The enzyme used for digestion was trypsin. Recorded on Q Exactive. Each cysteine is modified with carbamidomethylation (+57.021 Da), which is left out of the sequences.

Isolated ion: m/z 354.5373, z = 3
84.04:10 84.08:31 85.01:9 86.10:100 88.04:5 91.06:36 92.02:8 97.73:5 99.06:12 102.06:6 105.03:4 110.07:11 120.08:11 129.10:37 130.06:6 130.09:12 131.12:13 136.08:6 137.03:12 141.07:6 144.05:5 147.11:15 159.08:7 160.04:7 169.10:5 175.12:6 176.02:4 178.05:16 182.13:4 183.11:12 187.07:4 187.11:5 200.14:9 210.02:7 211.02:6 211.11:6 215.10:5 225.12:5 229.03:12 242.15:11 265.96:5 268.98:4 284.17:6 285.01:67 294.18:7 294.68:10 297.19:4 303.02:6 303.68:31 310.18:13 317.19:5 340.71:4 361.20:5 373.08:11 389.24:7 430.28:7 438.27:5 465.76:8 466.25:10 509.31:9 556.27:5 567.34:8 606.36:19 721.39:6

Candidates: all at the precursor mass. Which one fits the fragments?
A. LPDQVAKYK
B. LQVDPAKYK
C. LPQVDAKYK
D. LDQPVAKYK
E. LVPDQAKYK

Option B, LQVDPAKYK. Match counts for b and y ions: 4 for A, 9 for B, 4 for C, 4 for D and 4 for E.

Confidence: 99%
Ion assignments: 84.04: immonium Q-NH3, 84.08: immonium K-NH3, 86.10: immonium L/I, 88.04: immonium D, 129.10: y1-H2O, 130.09: y1-NH3, 136.08: immonium Y, 147.11: y1, 225.12: b2-NH3, 242.15: b2, 297.19: int PAK, 303.68: y5^2, 310.18: y2, 361.20: y6^2, 438.27: y3, 465.76: y8-H2O^2, 466.25: y8-NH3^2, 509.31: y4, 606.36: y5, 721.39: y6